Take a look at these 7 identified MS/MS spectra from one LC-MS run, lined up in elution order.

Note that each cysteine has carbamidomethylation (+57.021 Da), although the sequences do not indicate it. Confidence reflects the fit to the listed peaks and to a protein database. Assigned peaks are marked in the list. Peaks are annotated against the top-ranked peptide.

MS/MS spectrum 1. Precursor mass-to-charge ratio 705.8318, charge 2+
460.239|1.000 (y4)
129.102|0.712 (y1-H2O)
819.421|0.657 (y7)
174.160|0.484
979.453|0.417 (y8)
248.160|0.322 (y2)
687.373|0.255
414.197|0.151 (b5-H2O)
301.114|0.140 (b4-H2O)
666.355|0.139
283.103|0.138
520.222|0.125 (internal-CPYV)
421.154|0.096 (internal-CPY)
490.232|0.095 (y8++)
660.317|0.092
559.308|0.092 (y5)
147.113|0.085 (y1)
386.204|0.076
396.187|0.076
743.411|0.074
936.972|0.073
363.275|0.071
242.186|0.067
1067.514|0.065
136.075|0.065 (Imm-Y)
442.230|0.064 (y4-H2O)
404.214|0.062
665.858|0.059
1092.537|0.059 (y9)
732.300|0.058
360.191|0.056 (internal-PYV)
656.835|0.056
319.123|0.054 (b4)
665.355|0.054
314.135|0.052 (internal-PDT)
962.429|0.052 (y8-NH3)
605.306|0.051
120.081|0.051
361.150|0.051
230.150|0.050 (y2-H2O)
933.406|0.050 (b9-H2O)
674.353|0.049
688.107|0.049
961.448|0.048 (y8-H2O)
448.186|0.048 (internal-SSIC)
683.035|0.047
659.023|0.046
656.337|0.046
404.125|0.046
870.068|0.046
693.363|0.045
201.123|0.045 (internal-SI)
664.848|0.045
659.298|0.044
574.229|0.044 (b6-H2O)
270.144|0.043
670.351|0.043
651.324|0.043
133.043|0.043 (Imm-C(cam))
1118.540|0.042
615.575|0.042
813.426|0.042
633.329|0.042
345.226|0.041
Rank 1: GSSSICPYVPDTK
Est. probability: 0.99

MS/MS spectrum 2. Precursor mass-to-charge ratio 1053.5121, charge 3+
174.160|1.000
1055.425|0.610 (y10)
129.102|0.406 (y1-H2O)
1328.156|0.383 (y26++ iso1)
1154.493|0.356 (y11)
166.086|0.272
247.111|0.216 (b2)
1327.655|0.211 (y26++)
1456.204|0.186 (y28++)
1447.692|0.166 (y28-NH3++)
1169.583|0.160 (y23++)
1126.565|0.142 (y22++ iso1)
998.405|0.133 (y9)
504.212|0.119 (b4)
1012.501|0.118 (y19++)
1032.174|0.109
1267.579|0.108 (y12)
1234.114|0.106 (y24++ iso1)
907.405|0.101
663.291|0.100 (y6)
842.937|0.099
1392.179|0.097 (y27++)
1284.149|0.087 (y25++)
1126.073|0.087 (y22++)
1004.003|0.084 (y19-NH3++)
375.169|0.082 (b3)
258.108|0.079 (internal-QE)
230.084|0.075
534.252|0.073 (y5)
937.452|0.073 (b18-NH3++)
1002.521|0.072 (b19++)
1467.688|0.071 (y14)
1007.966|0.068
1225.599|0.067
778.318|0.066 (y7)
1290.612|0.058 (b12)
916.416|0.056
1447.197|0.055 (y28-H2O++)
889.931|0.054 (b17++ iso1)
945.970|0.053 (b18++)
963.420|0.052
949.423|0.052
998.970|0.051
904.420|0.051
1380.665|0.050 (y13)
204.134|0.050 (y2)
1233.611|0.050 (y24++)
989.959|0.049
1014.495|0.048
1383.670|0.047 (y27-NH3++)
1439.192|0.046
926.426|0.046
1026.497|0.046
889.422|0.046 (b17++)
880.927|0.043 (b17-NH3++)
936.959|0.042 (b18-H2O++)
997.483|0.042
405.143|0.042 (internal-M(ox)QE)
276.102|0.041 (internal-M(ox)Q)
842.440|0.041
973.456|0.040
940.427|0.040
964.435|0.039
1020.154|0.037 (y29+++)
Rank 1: VM(ox)QESTQSGGIRPFGVSLLVGGYDESNEGK via the M+1 peak
Est. probability: 0.99

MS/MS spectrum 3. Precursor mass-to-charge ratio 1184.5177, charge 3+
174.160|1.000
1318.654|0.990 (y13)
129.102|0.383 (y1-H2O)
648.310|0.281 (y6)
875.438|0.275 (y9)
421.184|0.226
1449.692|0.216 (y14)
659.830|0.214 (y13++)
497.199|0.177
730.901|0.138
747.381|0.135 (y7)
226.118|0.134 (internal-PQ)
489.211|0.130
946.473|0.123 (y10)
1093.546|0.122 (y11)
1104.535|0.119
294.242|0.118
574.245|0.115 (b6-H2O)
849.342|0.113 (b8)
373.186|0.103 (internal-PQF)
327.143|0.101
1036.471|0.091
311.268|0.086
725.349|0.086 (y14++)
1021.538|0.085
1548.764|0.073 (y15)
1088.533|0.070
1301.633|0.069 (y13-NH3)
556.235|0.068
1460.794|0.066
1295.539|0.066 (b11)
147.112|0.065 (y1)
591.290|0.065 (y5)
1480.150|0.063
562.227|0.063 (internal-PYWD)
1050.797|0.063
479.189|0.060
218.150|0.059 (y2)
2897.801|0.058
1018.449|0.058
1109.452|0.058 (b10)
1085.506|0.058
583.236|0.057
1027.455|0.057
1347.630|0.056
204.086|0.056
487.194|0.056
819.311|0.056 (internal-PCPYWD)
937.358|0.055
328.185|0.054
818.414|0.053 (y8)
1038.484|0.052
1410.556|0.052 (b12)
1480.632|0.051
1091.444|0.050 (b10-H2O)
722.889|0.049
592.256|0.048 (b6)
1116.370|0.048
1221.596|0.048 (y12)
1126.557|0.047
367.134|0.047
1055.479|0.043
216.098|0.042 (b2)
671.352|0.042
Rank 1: QSTSSTPCPYWDTGCLCVMPQFAGAVGNCVAK via the M+2 peak
Est. probability: 0.99

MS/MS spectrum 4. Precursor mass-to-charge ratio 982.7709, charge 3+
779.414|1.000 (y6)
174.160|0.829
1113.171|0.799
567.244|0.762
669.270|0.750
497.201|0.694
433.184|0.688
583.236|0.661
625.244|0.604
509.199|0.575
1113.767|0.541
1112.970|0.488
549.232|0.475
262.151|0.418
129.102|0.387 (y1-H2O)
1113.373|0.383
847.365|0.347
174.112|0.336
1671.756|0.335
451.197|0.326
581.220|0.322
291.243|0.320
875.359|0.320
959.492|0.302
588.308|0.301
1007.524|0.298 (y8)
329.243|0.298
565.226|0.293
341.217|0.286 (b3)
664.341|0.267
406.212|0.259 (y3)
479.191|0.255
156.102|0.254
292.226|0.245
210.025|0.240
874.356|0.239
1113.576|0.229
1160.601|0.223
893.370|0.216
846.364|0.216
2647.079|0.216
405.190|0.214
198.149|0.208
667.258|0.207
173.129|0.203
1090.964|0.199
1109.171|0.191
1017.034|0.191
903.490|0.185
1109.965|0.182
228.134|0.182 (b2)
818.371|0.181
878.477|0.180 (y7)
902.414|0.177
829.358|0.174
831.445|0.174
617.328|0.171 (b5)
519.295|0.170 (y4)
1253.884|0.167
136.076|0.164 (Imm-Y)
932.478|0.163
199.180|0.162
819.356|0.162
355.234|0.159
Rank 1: NLIFEICCDDEEGEDVEVPYICVK via the M+1 peak
Est. probability: 0.90

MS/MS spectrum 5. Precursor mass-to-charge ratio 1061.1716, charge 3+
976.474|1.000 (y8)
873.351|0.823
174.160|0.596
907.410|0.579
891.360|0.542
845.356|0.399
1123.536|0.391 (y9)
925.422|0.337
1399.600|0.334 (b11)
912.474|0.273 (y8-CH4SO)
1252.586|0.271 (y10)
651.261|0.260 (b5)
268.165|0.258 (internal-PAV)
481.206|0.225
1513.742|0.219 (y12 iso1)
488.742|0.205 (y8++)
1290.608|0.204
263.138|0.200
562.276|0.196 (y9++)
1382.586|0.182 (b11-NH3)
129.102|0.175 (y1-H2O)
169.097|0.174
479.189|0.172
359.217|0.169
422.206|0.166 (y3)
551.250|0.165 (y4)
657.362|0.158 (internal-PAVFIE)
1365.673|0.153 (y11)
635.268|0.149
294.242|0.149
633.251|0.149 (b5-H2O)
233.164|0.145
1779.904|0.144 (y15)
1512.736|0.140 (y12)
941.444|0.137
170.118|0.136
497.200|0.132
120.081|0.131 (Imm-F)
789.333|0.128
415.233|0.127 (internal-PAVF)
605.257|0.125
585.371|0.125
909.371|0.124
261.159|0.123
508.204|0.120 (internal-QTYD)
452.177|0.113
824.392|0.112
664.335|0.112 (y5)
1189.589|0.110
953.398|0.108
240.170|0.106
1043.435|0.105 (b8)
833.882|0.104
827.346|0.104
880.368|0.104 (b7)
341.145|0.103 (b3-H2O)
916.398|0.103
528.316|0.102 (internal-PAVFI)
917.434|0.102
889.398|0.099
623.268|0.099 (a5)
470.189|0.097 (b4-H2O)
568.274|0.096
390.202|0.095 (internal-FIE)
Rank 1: EQTEYQTYDQLPAVFIEFPSQLEM(ox)QK via the M+3 peak
Est. probability: 0.90

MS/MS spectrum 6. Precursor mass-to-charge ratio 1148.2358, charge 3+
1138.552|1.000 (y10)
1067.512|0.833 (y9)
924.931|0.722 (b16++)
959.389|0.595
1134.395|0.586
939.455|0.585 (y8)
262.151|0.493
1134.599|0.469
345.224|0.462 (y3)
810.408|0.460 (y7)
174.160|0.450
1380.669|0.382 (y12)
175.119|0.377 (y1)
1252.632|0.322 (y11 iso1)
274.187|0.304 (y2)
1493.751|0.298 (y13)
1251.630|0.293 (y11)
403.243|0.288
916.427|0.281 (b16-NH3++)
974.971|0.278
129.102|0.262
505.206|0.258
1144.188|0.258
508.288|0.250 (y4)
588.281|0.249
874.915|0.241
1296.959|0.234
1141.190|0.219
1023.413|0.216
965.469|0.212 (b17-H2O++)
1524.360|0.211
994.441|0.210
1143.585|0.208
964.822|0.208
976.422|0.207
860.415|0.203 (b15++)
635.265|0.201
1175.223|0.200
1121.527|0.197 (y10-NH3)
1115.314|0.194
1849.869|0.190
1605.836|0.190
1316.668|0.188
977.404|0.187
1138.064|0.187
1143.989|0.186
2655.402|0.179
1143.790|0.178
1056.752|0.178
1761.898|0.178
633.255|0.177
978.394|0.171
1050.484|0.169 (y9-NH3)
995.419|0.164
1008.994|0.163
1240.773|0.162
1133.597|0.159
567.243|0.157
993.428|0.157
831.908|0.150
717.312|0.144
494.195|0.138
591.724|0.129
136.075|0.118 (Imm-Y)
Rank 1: SIGQLVIEHYADTYEEVLELAQENSTYAVR via the M+2 peak
Est. probability: 0.90

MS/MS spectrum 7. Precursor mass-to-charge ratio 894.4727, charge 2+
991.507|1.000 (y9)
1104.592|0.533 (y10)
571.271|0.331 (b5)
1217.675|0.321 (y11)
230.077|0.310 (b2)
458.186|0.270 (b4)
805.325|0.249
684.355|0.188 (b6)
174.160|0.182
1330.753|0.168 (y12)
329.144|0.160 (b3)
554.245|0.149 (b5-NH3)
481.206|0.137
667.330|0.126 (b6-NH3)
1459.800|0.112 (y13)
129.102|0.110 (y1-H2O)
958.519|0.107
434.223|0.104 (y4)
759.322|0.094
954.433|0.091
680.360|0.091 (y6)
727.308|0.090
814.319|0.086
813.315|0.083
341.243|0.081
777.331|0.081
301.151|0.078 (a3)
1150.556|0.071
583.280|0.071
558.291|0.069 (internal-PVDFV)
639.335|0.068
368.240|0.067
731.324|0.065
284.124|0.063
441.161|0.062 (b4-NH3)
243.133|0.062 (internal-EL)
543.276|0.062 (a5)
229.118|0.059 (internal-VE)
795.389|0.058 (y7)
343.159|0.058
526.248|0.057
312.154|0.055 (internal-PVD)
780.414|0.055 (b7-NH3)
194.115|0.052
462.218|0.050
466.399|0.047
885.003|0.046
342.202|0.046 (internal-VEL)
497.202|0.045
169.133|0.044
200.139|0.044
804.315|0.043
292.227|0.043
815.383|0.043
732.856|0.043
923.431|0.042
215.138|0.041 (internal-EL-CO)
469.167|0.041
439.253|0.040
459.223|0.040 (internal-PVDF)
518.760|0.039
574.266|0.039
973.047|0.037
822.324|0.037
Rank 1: NN(deam)VELILPVDFVTADK
Est. probability: 0.98

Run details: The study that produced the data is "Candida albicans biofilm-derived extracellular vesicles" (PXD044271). The biological source of the sample is Candida albicans. Recorded for this sample: strain: SC5314; material: biofilm-derived extracellular vesicles; medium: RPMI 1640 with HEPES; time: 48 h biofilm growth. The proteins had been digested by trypsin. Instrument | Q Exactive HF.